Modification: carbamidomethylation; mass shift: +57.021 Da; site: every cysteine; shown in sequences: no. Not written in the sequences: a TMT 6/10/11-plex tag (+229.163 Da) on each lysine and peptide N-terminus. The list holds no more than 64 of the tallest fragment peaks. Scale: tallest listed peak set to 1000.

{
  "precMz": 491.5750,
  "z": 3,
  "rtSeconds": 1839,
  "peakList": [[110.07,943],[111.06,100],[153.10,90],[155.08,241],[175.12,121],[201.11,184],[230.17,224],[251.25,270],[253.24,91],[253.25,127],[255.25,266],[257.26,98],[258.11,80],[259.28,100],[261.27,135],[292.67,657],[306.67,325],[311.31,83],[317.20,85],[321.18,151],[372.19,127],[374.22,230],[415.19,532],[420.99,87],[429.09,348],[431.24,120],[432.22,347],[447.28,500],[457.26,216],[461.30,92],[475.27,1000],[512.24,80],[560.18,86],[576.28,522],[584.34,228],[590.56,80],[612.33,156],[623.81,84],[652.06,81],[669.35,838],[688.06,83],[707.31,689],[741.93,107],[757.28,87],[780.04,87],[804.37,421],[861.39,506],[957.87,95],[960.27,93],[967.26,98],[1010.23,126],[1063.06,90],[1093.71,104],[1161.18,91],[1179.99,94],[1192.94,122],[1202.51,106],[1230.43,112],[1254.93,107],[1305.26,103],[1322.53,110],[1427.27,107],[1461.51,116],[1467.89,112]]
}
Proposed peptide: SGTHGPMGSP(ox)GSR
Probability: 99%
Chemical formula: C56[13C]4H98N19[15N]O21S
Explained intensity: 60%
Bonds covered: 9 of 12
Protein's organism: Cyprinodon variegatus
Observed mass: 1471.703 Da
Residues whose order the peaks leave open: G8-S9, P10-S12
Ions assigned:
475.27: b3
110.07: immonium H
669.35: b5
707.31: y7
415.19: y4-NH3
576.28: y6
861.39: y9
447.28: a3
804.37: y8
432.22: y4
306.67: b4²⁺
155.08: internal-GP
374.22: b2
584.34: a4
230.17: whole tag
457.26: b3-H2O
612.33: b4
175.12: y1
317.20: b1
258.11: internal-GSP(ox)
512.24: b9-H2O²⁺

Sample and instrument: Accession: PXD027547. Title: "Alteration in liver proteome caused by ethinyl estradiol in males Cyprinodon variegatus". Source species: Cyprinodon variegatus. The proteins had been digested by trypsin. Note that the instrument was LTQ Orbitrap Elite.